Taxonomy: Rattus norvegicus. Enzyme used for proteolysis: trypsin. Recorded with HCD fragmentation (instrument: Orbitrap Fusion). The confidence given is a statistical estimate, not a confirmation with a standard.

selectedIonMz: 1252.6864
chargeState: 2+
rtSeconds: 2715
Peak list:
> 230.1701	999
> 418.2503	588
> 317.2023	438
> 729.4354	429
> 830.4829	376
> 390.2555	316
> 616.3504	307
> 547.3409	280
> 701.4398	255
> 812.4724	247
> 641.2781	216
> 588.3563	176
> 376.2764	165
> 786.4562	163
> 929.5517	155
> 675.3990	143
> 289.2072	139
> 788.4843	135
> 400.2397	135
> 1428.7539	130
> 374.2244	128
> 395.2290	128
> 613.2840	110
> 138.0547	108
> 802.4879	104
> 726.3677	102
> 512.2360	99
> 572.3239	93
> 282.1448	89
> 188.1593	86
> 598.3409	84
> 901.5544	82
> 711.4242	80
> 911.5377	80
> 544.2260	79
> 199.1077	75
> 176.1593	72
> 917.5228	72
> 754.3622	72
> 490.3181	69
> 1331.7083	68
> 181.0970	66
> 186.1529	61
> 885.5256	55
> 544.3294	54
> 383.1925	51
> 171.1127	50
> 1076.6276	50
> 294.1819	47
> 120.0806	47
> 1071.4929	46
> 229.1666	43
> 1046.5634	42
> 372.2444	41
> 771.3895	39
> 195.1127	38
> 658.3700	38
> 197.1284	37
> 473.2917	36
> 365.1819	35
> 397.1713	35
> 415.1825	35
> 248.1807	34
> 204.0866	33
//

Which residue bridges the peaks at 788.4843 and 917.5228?
The spacing of 129.0385 matches glutamate (E), whose residue mass is 129.0426.

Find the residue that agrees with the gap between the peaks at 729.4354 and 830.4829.
Gap of 101.0475 observed, consistent with residue mass 101.0477 for threonine (T).

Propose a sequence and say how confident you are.
[+229.1629]-STPTLTVFPPSTEELQGNK[+229.1629] (near certain, 99%)

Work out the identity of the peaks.
y1 +K[+229.1629] 376.2764, y2 +N 490.3181, y3 +G 547.3409, y4 +Q 675.3990, y5 +L 788.4843, y6 +E 917.5228, y7 +E 1046.5634, y10 +PST 1331.7083, y11 +P 1428.7539, b1 +[+229.1629]-S 317.2023, b2 +T 418.2503, b4 +PT 616.3504, b5 +L 729.4354, b6 +T 830.4829, b7 +V 929.5517, b8 +F 1076.6276, y2-NH3 473.2917, y4-NH3 658.3700, b2-H2O 400.2397, b4-H2O 598.3409, b5-H2O 711.4242, b6-H2O 812.4724, b7-H2O 911.5377, a1 289.2072, a2 390.2555, a4 588.3563, a5 701.4398, a6 802.4879, a7 901.5544, TP-CO internal 171.1127, TP-H2O internal 181.0970, PP internal 195.1127, TP internal 199.1077, PPS internal 282.1448, PPST internal 383.1925, PSTE internal 415.1825, PPSTE internal 512.2360, PSTEE internal 544.2260, PPSTEE internal 641.2781, immonium F 120.0806, intact tag 230.1701

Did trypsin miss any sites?
None were missed.

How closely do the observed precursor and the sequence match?
theoretical_mz=1252.6861; error=+0.3 ppm.

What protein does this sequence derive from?
Ig lambda-2 chain C region (P20767), residues 4 to 22 (other genes whose proteins hold it: 1).

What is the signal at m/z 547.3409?
The ion observed at m/z 547.3409 is y3. It represents the last 3 residues (GNK), charge 1+.